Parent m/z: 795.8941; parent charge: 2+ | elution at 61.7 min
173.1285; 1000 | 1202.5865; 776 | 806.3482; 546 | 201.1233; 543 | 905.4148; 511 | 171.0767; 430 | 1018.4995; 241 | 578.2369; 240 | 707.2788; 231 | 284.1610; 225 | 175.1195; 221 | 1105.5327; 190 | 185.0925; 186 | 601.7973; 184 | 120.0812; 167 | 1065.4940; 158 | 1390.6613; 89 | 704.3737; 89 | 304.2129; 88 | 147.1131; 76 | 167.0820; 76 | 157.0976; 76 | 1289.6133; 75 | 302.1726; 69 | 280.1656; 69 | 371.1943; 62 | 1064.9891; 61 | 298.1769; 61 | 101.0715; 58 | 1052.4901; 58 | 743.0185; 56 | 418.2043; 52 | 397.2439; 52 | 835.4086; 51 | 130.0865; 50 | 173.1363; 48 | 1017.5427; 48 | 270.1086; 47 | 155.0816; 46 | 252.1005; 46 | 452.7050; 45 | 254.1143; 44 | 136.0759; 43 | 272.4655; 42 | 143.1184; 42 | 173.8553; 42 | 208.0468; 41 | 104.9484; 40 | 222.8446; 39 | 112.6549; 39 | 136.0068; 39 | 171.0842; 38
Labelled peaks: internal-SP-CO at 157.0976, internal-SP-H2O at 167.0820, a2 at 173.1285, y1 at 175.1195, internal-SP at 185.0925, b2 at 201.1233, internal-PSL-H2O at 280.1656, b3-H2O at 284.1610, internal-PSL at 298.1769, b3 at 302.1726, b4-H2O at 371.1943, internal-PSLV at 397.2439, y4 at 418.2043, y5 at 578.2369, y11++ at 601.7973, y6 at 707.2788, y7 at 806.3482, y8 at 905.4148, y9 at 1018.4995, y10 at 1105.5327, y11 at 1202.5865, y12 at 1289.6133, y13 at 1390.6613
Candidates: {"SITSPSLVVEC(+57.02)GGER": "99%"}
Modified residues: carbamidomethylation on C11
Chemical formula: C65H111N19O25S
Protein: Myoferlin (MYOF, Q9NZM1)
Residues: 1323-1337
Protein's organism: Homo sapiens
Precursor neutral mass: 1589.774 Da
Residues whose order the peaks leave open: S1-I2, G12-E14

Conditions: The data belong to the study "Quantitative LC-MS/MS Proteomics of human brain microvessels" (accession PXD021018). Biological source: Homo sapiens. Sample conditions: material: brain microvessels; extract: tryptic peptides (FASP). Proteolysis: trypsin. MS2 spectra: HCD, acquired on Q Exactive HF.